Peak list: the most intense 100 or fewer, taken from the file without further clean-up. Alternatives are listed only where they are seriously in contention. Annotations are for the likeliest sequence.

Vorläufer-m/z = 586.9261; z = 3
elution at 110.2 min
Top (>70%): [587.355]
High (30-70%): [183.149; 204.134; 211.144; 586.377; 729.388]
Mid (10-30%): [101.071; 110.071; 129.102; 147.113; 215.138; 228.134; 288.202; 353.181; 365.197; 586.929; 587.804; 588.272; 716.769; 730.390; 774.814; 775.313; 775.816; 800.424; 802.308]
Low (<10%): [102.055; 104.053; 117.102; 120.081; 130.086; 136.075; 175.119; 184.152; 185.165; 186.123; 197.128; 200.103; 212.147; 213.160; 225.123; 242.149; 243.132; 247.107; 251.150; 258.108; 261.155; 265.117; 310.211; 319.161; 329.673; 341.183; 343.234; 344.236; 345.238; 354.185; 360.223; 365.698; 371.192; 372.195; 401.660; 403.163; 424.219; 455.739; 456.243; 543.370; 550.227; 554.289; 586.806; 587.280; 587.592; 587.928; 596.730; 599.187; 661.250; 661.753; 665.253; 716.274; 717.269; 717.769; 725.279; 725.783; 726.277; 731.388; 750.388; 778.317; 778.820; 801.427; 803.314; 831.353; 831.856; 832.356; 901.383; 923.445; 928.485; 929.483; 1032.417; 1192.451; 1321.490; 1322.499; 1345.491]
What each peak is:
101.071  imm. Q
102.055  imm. E
104.053  imm. M
110.071  imm. H
129.102  y1-H2O
130.086  y1-NH3
147.113  y1
183.149  a2
184.152  a2 M+1
185.165  int(LV-CO)
186.123  y2-H2O
204.134  y2
211.144  b2
212.147  b2 M+1
213.160  int(LV)
228.134  int(VQ)
258.108  int(QE)
310.211  b3
319.161  y3
401.660  y7^2
550.227  y5
596.730  y10^2
661.250  y11^2
661.753  y11^2 M+1
665.253  y6
716.274  y12-H2O^2
716.769  y12-NH3^2
717.269  y12-NH3^2 M+1
717.769  y12-NH3^2 M+2
725.279  y12^2
725.783  y12^2 M+1
774.814  y13^2
775.313  y13^2 M+1
775.816  y13^2 M+2
778.317  b13^2
778.820  b13^2 M+1
802.308  y7
803.314  y7 M+1
831.353  y14^2
831.856  y14^2 M+1
832.356  y14^2 M+2
901.383  y8
1032.417  y9
1192.451  y10
1321.490  y11
1322.499  y11 M+1
ID: PLVQEC[+57.0215]MVHDC[+57.0215]ADGK
Est. probability: 0.99
Modifications: carbamidomethylation on C6 and carbamidomethylation on C11
Formula: C71H115N21O25S3
Theoretical neutral mass: 1757.7535 Da
Precursor error: +1.7 ppm
Share of listed intensity explained: 46%

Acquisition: Species: Homo sapiens. Recorded for this sample: material: primary fallopian tube epithelial cells. Ion dissociation was performed by HCD.